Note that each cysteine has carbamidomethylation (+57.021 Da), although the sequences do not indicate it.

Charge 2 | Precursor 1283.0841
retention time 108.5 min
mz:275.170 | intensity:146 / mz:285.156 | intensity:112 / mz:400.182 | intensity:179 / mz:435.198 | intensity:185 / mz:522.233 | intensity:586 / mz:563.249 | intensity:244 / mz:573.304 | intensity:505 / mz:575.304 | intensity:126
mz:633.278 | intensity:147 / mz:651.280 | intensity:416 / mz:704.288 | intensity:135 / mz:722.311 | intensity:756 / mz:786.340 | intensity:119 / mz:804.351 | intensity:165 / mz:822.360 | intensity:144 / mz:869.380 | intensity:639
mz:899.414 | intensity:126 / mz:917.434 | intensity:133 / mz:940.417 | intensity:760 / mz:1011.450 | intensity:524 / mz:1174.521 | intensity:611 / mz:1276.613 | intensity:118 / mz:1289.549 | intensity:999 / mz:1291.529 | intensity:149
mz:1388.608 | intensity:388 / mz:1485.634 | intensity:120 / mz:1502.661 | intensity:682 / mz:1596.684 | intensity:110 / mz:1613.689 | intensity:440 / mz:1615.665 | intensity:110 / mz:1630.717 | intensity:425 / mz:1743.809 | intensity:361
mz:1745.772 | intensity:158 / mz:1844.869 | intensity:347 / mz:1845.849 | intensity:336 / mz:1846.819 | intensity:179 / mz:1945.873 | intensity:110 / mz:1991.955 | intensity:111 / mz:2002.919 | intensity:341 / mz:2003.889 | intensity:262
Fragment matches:
y3 +GAK: 275.17
y4 +C: 435.20
y5 +S: 522.23
y6 +E: 651.28
y7 +A: 722.31
y8 +F: 869.38
y9 +A: 940.42
y10 +A: 1011.45
y11 +Y: 1174.52
y12 +D: 1289.55
y13 +V: 1388.61
y14 +N: 1502.66
y15 +Q: 1630.72
y16 +L: 1743.81
y17 +T: 1844.87
y18 +T: 1945.87
y19 +G: 2002.92
b3 +GNI: 285.16
b4 +D: 400.18
b5 +Y: 563.25
b8 +GTT: 822.36
b12: 1276.61
y14-NH3: 1485.63
y15-NH3: 1613.69
b7-NH3: 704.29
b8-H2O: 804.35
b9-H2O: 917.43
Possible peptides: {"GNIDYGTTLQNVDYAAFAESCGAK": "99%"}
Chemical formula: C110H165N29O40S
Calculated monoisotopic mass: 2564.1489 Da
Precursor error: +1.8 ppm
Explained intensity: 81%
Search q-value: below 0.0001
Protein: Pyruvate oxidase (BATR1942_20900, A0ABN3ZHM6)
Protein positions: 475-498
Species: Bacillus atrophaeus
Neutral mass: 2564.154 Da

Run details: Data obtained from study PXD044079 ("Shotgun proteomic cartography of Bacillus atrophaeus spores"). Species of origin: Bacillus atrophaeus ATCC 9372. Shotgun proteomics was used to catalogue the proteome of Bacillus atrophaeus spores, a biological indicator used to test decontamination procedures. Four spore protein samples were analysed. Experimental condition: strain: ATCC 9372; material: spores; extract: SDS-PAGE single band, trypsin digest. Digestion was done with trypsin. MS/MS acquired on Q Exactive HF.